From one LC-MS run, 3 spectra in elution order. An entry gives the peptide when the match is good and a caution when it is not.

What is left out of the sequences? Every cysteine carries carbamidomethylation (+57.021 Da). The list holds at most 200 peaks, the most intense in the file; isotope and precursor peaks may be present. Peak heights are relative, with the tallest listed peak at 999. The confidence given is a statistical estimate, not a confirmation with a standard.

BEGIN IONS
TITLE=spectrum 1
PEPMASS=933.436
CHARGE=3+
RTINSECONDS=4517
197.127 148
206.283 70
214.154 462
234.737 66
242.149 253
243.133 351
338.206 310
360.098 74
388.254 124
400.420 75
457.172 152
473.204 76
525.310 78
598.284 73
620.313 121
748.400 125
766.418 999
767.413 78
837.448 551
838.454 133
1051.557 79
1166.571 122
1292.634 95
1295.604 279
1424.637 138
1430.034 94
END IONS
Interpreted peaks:
m/z 766.418: y8
m/z 837.448: y9
m/z 214.154: a2
m/z 243.133: internal LE
m/z 338.206: b3-17
m/z 1295.604: y13
m/z 242.149: b2
m/z 1424.637: y14
m/z 838.454: y9 13C
m/z 748.400: y8-18
m/z 388.254: y4
m/z 1166.571: y12
m/z 1051.557: y11
m/z 525.310: y5
m/z 360.098: internal EDD
m/z 598.284: b5-17
Candidate sequences:
1) QILEMSAEEDNLEEDDVAPSGHGLAK via the M+1 peak [80%]
2) Q(deam)ILEMSAEEDNLEEDDVAPSGHGLAK [5%]

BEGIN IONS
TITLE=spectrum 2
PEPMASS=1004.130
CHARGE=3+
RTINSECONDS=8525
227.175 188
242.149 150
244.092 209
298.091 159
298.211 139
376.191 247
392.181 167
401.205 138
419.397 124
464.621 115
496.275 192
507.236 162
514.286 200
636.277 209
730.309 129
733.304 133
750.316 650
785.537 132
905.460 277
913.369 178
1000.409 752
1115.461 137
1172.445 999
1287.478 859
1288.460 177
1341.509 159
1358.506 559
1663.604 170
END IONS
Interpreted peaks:
m/z 1172.445: y10
m/z 1287.478: y11
m/z 1000.409: y8
m/z 750.316: y6
m/z 1358.506: y12
m/z 905.460: b8
m/z 376.191: y3
m/z 636.277: y5
m/z 244.092: internal NE
m/z 514.286: b5
m/z 496.275: b5-18
m/z 227.175: b2
m/z 913.369: y7
m/z 1663.604: y15
m/z 392.181: internal IYD
m/z 507.236: y4
m/z 1341.509: y12-17
m/z 242.149: internal LQ
m/z 298.211: b3
m/z 1115.461: y9
m/z 733.304: y6-17
Candidate sequences:
1) LLASEIYDILQSSSMADGDSYNEMNSR via the M+1 peak [95%]
Explained intensity: 87%

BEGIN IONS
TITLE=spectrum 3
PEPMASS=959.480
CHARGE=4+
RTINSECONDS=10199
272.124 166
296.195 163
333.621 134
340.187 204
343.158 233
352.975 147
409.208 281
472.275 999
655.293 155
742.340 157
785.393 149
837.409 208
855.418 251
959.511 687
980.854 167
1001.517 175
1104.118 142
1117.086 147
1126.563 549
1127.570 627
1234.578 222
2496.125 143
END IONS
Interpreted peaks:
m/z 472.275: y4
m/z 1127.570: y10 13C
m/z 1126.563: y10
m/z 855.418: b7
m/z 837.409: b7-18
m/z 340.187: internal PEI
m/z 742.340: b6
Candidate sequences:
1) ELQQENIINFFEDNFVPEISVTTPSQNEVPEVK via the M+1 peak [45%]
2) ELQQENIIN(deam)FFEDNFVPEISVTTPSQNEVPEVK [5%]

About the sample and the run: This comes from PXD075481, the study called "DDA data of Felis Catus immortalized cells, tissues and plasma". The sample is from Felis catus. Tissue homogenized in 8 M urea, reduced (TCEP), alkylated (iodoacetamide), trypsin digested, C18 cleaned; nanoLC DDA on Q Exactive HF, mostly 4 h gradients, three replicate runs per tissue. Conditions of this sample: material: brain tissue; health: healthy. Protein digestion was performed with trypsin. For these measurements the instrument was Q Exactive HF and fragmentation was done by HCD.